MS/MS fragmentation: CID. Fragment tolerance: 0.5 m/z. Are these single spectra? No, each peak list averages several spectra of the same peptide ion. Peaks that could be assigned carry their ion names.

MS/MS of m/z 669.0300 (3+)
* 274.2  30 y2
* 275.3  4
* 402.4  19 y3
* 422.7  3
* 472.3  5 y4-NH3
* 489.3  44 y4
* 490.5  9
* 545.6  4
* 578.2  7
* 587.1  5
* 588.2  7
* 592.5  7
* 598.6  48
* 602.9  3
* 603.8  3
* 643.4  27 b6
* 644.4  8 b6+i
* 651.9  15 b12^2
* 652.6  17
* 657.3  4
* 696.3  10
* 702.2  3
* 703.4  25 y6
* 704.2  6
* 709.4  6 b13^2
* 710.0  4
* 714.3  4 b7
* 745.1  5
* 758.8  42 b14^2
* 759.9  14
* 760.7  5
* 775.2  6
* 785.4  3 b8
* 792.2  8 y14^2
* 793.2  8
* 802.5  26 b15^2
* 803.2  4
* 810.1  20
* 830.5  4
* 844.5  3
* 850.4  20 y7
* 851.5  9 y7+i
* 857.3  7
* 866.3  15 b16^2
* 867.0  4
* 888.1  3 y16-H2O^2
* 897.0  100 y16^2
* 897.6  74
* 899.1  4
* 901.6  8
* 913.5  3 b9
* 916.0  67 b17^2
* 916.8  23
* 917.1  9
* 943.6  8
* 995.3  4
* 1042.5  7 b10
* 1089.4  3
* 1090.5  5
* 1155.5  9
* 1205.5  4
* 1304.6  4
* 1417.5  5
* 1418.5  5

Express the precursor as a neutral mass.
The expression (m/z − 1.00728) × 3 evaluates to 2004.068 Da.

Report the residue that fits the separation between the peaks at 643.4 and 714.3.
The separation is 70.9, consistent with alanine (A) at residue mass 71.0.

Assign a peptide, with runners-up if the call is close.
IVPIGYAAQELFDVSQVR
Certainty: 0.99
Other candidates: none

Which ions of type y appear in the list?
y2, y3, y4, y6, y7, y14 and y16.

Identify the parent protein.
NAD(P)H dehydrogenase (quinone) (wrbA, P0A8G6), residues 138 to 155.